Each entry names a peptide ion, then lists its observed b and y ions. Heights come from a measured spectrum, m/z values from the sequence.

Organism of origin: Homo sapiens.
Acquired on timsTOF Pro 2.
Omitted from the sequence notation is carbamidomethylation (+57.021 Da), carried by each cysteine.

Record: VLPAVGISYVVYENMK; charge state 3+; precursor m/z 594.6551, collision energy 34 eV
392.20 76 y(3)
521.24 43 y(4)
537.34 40 b(6)
684.30 100 y(5)
783.37 22 y(6)
882.44 57 y(7)
1045.50 24 y(8)

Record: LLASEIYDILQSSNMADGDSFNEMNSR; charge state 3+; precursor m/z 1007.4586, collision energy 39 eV
376.19 100 y(3)
507.23 45 y(4)
514.29 25 b(5)
627.37 64 b(6)
636.25 52 y(11)^2
636.28 99 y(5)
671.77 37 y(12)^2
737.29 50 y(13)^2
750.32 50 y(6)
881.34 57 y(16)^2
897.39 22 y(7)
905.46 23 b(8)
945.37 69 y(17)^2
984.42 48 y(8)
1001.92 39 y(18)^2
1018.55 29 b(9)
1099.45 25 y(9)
1115.97 43 y(20)^2
1156.47 27 y(10)
1342.53 28 y(12)
1473.57 25 y(13)

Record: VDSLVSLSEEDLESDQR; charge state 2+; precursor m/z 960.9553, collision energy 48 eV
302.13 100 b(3)
415.22 72 b(4)
514.29 55 b(5)
747.36 91 y(6)
801.44 51 b(8)
862.39 49 y(7)
991.43 99 y(8)
1120.48 50 y(9)
1207.51 38 y(10)
1320.59 47 y(11)
1407.62 55 y(12)

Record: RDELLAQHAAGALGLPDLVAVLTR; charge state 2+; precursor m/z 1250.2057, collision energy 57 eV
771.51 39 y(7)
826.44 76 b(7)
963.50 71 b(8)
983.59 100 y(9)
1096.67 32 y(10)
1105.57 66 b(10)
1516.82 83 b(15)

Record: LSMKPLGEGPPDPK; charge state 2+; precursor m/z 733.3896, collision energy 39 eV
244.17 58 y(2)
460.26 76 b(4)
553.30 85 y(5)
557.31 69 b(5)
610.32 24 y(6)
670.40 58 b(6)
856.46 48 b(8)
909.47 22 y(9)
1006.52 100 y(10)
1222.61 79 b(12)

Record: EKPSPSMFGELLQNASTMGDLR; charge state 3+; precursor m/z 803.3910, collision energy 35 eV
460.25 53 y(4)
545.75 89 b(10)^2
546.76 62 y(10)^2
591.29 74 y(5)
603.30 62 y(11)^2
692.34 55 y(6)
779.37 78 y(7)
779.88 83 b(14)^2
815.40 58 b(15)^2
826.41 44 y(15)^2
850.41 38 y(8)
858.92 80 b(16)^2
904.42 51 b(8)
964.45 78 y(9)
983.97 95 y(18)^2
1060.98 37 b(20)^2
1076.01 55 y(20)^2
1090.49 65 b(10)
1092.51 100 y(10)
1203.57 42 b(11)
1205.59 63 y(11)